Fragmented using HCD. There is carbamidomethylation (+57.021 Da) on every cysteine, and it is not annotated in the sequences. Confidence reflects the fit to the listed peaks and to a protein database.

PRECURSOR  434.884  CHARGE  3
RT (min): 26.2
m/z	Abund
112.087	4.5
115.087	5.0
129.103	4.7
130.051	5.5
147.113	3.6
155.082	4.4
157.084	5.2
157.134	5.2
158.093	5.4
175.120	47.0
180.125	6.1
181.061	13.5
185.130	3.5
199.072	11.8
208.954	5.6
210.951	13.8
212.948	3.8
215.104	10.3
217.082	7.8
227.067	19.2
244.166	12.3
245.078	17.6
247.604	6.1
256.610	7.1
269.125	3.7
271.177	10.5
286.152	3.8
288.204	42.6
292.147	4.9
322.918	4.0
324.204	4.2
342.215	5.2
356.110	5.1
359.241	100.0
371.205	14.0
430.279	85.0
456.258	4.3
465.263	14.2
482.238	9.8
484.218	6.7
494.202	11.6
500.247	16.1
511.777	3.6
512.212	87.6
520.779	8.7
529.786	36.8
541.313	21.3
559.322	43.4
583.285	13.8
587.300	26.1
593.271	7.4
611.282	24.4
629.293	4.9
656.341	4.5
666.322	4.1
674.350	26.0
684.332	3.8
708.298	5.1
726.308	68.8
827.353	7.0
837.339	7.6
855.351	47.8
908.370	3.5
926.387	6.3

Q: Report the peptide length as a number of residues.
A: The peptide is 11 residues long.

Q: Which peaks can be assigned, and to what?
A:
175.12,y_1 +R
288.20,y_2 +L
359.24,y_3 +A
180.13,y_3++
430.28,y_4 +A
559.32,y_5 +E
674.35,y_6 +D
465.26,y_8++ +RV
529.79,y_9++ +E
587.30,y_10++ +D
245.08,b_2 +ED
629.29,b_5 +ERV
158.09,y_1-NH3
271.18,y_2-NH3
342.22,y_3-NH3
541.31,y_5-H2O
656.34,y_6-H2O
456.26,y_8-H2O++
520.78,y_9-H2O++
227.07,b_2-H2O
356.11,b_3-H2O
512.21,b_4-H2O
256.61,b_4-H2O++
611.28,b_5-H2O
726.31,b_6-H2O
855.35,b_7-H2O
926.39,b_8-H2O
217.08,a_2
157.13,internal-AL-CO
185.13,internal-AL
215.10,internal-VD
286.15,internal-ER
371.21,internal-RVD
500.25,internal-DERV
112.09,imm R-NH3

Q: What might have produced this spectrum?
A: EDERVDEAALR
Certainty: 99%

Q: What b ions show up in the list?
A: b2 and b5.

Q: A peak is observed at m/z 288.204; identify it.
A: At m/z 288.204: y_2, corresponding to the last 2 residues (LR), charge 1+.